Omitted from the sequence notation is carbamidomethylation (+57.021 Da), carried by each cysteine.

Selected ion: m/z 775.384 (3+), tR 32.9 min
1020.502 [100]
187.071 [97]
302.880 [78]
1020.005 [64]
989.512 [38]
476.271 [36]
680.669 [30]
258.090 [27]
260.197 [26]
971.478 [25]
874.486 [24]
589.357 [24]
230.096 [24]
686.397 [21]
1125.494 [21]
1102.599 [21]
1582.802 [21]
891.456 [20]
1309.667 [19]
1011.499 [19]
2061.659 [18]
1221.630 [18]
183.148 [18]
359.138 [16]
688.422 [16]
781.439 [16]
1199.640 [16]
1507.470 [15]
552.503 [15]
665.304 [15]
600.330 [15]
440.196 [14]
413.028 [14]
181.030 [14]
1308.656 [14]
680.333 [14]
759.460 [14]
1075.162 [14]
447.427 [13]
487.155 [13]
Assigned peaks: no assignments
Assignment: no confident match

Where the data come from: Sample species: Mus musculus. Sample conditions: treatment: IgG control pull-down. Protein digestion was performed with trypsin. MS2 spectra: HCD, acquired on Q Exactive.